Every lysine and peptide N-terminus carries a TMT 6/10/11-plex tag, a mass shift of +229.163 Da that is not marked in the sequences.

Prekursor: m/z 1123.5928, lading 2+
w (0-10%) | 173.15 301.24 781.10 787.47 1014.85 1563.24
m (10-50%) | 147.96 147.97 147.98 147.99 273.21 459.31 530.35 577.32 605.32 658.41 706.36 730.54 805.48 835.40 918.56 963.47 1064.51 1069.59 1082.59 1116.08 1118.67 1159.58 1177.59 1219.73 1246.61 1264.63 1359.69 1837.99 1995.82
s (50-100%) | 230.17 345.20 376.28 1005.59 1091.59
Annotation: whole tag = 230.17 | b1 = 345.20 | y1 = 376.28 | y2-CH4SO = 459.31 | y3-CH4SO = 530.35 | a3 = 577.32 | b3 = 605.32 | y4-CH4SO = 658.41 | b4 = 706.36 | y5-CH4SO = 805.48 | b5 = 835.40 | y6-CH4SO = 918.56 | b6 = 963.47 | y7-CH4SO = 1005.59 | b7 = 1064.51 | y7 = 1069.59 | precursor-CH4SO++ = 1091.59 | y8-CH4SO = 1118.67 | b8-H2O = 1159.58 | b8 = 1177.59 | b9-H2O = 1246.61 | b9 = 1264.63 | b10-H2O = 1359.69 | y14-CH4SO = 1837.99
Peptide candidates:
* DPYTEQTISLFQAM[+15.9949]K - secure
PTMs: oxidation on M14
Calculated mass: 2245.1706 Da
Error: +0.2 ppm
Intensity explained: 75%
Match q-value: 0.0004
Precursor neutral mass: 2245.171 Da
Stretches of unproven order: P2-Y3, L10-M14

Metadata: The sample is from Canis lupus familiaris. Sample details: strain: MDCK-II. Protease: trypsin. Instrument of acquisition: Orbitrap Fusion Lumos.